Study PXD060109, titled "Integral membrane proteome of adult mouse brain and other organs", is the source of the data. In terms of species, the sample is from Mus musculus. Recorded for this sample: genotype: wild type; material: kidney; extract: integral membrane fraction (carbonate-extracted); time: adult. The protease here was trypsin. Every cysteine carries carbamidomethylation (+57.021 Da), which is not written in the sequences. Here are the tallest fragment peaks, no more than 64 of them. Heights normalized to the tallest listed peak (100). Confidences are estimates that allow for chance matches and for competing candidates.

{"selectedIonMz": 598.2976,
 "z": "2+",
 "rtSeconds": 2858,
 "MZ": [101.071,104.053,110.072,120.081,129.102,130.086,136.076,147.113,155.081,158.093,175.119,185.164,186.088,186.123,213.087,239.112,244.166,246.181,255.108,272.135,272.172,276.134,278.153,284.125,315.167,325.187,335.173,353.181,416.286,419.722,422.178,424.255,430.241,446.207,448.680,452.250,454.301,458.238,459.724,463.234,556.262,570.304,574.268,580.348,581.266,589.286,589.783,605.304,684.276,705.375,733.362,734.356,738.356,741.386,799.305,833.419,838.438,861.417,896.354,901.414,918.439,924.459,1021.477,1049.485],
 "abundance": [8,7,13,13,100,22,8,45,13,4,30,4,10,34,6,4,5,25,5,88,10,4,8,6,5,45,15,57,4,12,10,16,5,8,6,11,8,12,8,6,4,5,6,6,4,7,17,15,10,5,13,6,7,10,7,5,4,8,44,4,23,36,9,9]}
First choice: RN[Deamidated]SVFQQGMK - 0.99
Elemental formula: C50H82N16O16S; Precursor error: -0.7 ppm; Share of listed intensity explained: 54%; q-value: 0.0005; Measured neutral mass: 1194.581 Da; Residues the ladder does not order: R1-N2, S3-V4
Assigned peaks:
y1	147.113
y2	278.153
y3	335.173
y4	463.234
y6	738.356
y8	924.459
b2	272.135
b4	458.238
b5	605.304
b6	733.362
b7	861.417
b8	918.439
b8(2+)	459.724
b9	1049.485
y1-18	129.102
y1-17	130.086
y4-17	446.207
y5-17	574.268
y9-18	1021.477
b2-17	255.108
b8-17	901.414
a4	430.241
precursor-18(2+)	589.286
precursor-17(2+)	589.783
internal QG-28	158.093
internal QG	186.088
internal FQ	276.134
Imm-Q	101.071
Imm-M	104.053
Imm-F	120.081